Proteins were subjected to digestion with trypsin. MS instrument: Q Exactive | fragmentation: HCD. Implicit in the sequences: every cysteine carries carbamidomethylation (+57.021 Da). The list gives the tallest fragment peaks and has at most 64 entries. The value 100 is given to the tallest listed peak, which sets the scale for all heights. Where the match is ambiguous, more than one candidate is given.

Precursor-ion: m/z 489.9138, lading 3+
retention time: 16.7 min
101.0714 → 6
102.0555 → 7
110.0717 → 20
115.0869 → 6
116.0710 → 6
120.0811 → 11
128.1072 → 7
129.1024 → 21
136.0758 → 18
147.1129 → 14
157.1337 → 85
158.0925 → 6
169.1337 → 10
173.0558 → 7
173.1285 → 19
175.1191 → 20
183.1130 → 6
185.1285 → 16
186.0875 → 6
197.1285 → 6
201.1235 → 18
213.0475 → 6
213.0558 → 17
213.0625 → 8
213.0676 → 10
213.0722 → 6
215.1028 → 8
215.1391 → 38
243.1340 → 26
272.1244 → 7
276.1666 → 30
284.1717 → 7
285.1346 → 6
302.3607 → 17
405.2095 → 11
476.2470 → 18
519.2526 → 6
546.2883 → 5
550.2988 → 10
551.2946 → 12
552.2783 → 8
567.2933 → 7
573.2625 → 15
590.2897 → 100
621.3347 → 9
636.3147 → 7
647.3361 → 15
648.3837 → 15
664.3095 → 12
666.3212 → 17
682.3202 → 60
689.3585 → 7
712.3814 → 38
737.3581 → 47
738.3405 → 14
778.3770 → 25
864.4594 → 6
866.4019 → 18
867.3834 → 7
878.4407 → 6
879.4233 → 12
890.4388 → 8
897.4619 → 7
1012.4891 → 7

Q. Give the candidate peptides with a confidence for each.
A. KFYQDPVNAETR
Confidence in the match: confident

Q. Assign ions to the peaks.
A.
590.2897  y5
682.3202  b5
175.1191  y1
136.0758  imm(Y)
476.2470  y4
573.2625  y5-NH3
664.3095  b5-H2O
120.0811  imm(F)
405.2095  y3
689.3585  y6
102.0555  imm(E)
567.2933  b4
158.0925  y1-NH3
101.0714  imm(Q)
878.4407  b7

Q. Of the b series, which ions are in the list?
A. b4, b5 and b7.

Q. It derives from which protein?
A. Alpha-2-macroglobulin (NCTC12000_01797, A0A378K9B0), residues 194 to 205; the same sequence is also encoded elsewhere (other genes: 5).

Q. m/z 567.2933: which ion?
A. m/z 567.2933 is labelled b4, which refers to the first 4 residues (KFYQ), charge 1+.

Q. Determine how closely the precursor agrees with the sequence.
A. Against the calculated m/z of 489.9124, the error is +2.8 ppm.